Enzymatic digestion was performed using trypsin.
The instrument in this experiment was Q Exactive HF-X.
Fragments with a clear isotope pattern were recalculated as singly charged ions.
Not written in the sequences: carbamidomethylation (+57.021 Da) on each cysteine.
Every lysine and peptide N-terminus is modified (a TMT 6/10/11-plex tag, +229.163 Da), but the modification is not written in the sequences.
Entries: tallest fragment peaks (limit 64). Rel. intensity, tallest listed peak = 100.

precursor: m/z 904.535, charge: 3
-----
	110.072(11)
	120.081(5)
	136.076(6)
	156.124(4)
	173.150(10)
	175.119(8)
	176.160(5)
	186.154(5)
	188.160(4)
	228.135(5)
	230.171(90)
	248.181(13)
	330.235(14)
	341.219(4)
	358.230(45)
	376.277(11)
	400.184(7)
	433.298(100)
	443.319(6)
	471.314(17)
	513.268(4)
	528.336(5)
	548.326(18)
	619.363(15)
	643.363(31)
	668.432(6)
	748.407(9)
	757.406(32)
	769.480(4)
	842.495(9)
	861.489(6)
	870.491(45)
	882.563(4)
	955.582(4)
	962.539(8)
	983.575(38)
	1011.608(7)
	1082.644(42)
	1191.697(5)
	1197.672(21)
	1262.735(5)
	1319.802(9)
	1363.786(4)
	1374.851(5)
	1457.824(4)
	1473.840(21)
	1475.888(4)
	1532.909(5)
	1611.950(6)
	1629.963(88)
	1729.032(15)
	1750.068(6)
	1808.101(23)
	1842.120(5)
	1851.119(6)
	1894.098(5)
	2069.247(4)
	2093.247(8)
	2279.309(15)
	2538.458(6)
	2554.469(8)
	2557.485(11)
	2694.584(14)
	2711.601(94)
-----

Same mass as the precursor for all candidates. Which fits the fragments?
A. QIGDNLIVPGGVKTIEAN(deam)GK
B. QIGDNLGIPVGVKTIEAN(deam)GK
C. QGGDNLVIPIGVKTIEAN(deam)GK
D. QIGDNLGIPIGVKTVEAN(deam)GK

Select A (QIGDNLIVPGGVKTIEAN(deam)GK). Compare the matched b and y ions: 26 for A, 22 for B, 15 for C and 16 for D.

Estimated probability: 99%
Interpreted peaks: 433.30: y2, 2711.60: p, 230.17: tag ion, 1629.96: y12, 358.23: b1, 870.49: b6, 1082.64: b8, 983.58: b7, 757.41: b5, 643.36: b4, 548.33: y3, 471.31: b2, 1729.03: y13, 619.36: y4, 2279.31: b18, 330.24: a1, 376.28: y1, 1319.80: y8, 842.50: a6, 748.41: y5, 2093.25: b16, 962.54: y7, 400.18: internal IGDN, 1750.07: b13, 1851.12: b14, 443.32: a2, 668.43: internal PGGVK, 1611.95: y12-H2O, 861.49: y6, 1532.91: y11, 228.14: internal NL, 1842.12: y14, 528.34: b3, 955.58: a7, 341.22: internal NLI, 1475.89: y10, 769.48: internal PGGVKT, 2069.25: y16